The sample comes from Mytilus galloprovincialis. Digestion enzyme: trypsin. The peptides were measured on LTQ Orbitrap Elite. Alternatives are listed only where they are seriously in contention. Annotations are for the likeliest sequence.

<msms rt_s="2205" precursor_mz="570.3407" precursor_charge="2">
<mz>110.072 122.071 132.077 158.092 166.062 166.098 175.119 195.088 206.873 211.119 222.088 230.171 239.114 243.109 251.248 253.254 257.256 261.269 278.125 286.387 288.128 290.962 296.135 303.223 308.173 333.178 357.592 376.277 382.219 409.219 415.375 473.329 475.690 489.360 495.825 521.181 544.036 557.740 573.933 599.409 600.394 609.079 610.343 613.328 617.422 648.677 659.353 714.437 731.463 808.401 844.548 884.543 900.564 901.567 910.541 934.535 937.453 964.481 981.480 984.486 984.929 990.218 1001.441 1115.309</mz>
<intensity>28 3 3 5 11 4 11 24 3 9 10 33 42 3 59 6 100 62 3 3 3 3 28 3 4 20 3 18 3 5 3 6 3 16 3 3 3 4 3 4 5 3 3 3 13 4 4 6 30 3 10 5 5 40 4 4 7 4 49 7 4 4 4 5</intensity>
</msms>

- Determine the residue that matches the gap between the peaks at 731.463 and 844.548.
  The interval measures 113.085 and matches leucine or isoleucine (L/I), residue mass 113.084.

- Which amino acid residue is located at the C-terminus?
  Lysine (K).

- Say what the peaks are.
  * 376.277 = y1 +K(tmt)
* 489.360 = y2 +L
* 617.422 = y3 +Q
* 731.463 = y4 +N
* 844.548 = y5 +I
* 901.567 = y6 +G
* 239.114 = b2 +TH
* 296.135 = b3 +G
* 409.219 = b4 +I
* 599.409 = y3-H2O
* 600.394 = y3-NH3
* 714.437 = y4-NH3
* 884.543 = y6-NH3
* 278.125 = b3-H2O
* 211.119 = a2
* 308.173 = internal HGI
* 110.072 = imm(H)
* 230.171 = cleaved tag

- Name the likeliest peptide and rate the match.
  THGINQLK(tmt), 99%

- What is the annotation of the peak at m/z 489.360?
  For m/z 489.360, the assignment is y2: the last 2 residues (LK), charge 1+.

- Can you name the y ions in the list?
  y1, y2, y3, y4, y5 and y6.